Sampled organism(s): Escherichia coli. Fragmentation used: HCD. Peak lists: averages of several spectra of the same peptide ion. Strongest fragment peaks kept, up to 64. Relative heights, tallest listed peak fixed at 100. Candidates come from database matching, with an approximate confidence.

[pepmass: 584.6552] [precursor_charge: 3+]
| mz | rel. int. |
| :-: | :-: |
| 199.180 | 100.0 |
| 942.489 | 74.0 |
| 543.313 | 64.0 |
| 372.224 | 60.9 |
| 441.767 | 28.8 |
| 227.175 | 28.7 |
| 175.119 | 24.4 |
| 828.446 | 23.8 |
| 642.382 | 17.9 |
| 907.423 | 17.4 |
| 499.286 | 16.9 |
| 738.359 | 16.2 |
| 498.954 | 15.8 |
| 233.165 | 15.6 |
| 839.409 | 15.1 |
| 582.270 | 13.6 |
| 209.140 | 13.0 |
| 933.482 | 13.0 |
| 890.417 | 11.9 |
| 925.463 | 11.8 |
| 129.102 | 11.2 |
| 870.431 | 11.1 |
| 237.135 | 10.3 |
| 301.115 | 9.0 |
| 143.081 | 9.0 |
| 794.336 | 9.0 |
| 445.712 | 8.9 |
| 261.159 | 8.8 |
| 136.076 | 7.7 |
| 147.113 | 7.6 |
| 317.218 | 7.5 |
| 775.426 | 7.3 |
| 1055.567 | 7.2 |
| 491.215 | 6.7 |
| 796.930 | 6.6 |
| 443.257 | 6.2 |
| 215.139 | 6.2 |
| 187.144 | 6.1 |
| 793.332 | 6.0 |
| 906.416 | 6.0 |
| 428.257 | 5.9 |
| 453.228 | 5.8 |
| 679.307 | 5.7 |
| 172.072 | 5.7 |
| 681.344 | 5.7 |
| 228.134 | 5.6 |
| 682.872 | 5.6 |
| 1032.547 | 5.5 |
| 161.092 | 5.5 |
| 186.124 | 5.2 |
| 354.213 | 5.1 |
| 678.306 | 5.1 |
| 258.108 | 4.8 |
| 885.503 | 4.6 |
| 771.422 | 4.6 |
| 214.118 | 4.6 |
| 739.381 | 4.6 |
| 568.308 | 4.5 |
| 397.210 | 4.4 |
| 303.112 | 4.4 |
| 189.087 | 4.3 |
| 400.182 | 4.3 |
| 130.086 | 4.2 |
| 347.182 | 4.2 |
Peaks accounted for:
175.119 y1
186.124 y3(2+)
428.257 y4
441.767 y8(2+)
498.954 y13(3+)
143.081 b2
258.108 b3
870.431 b8
354.213 y3-NH3
796.930 y14-NH3(2+)
499.286 y13(3+) 13C
Assignment: AADILRDDLANRGPVR, probability 90%
Calculated mass: 1750.9438 Da
Taxon: Escherichia coli